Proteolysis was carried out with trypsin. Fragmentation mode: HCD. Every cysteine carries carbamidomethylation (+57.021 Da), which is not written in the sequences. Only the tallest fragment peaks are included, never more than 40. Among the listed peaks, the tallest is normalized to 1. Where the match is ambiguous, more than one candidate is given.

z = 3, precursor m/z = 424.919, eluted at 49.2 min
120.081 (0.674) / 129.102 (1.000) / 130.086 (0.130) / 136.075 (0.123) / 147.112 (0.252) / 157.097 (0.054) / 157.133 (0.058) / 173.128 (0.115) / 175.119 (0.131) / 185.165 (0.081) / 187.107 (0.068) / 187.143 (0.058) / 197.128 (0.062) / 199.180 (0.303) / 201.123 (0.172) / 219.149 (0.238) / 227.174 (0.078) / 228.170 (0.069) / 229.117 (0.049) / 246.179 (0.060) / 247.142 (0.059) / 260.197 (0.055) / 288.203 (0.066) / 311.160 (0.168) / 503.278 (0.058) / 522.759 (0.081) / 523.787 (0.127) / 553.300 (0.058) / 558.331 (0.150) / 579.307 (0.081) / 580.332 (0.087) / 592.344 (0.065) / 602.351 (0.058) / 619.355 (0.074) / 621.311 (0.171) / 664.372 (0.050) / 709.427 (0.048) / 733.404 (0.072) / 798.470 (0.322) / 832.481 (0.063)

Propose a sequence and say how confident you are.
IIDVVKESLEK
Est. probability: 0.98

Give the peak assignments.
129.102  y1-H2O
130.086  y1-NH3
147.112  y1
199.180  a2
227.174  b2
523.787  y9++
580.332  y10++
733.404  y6
832.481  y7

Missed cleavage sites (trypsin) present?
Uncut after K6; total 1.

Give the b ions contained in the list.
b2.

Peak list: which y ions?
y1, y6, y7, y9 and y10.

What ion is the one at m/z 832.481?
m/z 832.481 corresponds to y7, i.e. the last 7 residues (VKESLEK), charge 1+.